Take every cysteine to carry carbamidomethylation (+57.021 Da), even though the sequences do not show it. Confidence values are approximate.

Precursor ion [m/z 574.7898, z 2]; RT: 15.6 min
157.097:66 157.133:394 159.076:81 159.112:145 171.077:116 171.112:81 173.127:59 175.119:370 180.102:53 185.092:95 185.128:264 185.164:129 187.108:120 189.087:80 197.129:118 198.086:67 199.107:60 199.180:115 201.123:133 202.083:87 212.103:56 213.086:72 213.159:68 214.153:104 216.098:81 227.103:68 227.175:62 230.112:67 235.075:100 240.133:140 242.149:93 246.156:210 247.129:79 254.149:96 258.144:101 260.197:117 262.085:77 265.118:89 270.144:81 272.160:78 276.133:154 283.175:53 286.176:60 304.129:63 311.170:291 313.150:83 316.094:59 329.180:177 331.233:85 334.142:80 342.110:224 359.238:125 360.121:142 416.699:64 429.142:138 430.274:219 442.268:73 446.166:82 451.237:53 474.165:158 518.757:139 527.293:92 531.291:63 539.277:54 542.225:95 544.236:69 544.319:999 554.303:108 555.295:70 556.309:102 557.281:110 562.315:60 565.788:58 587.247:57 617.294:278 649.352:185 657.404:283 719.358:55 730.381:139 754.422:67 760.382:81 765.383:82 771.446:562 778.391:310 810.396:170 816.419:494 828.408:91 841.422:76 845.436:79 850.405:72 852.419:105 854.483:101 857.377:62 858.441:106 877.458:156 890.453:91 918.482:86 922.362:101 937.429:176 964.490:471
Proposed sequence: ETM[+15.9949]NINALAR
Match probability: 0.99
Modified residues: oxidation on M3 | Chemical formula: C46H81N15O17S | Monoisotopic mass: 1147.5656 Da | Precursor error: -0.4 ppm | Share of listed intensity explained: 27% | Neutral mass: 1147.565 Da | Residues the ladder does not order: E1-T2
Marked peaks:
175.119: y1 +R
246.156: y2 +A
359.238: y3 +L
430.274: y4 +A
544.319: y5 +N
657.404: y6 +I
771.446: y7 +N
918.482: y8 +M[+15.9949]
527.293: y5-NH3
754.422: y7-NH3
854.483: y8-CH4SO
213.086: b2-H2O
360.121: b3-H2O
474.165: b4-H2O
587.247: b5-H2O
565.788: precursor-H2O++

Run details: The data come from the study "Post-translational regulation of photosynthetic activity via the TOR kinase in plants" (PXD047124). Organism(s): Nicotiana benthamiana. The sample: material: leaf; treatment: biotin labelling; extract: streptavidin enrichment of biotinylated proteins. The protein sample was treated with trypsin for digestion. How were the spectra acquired? On Q Exactive, using HCD.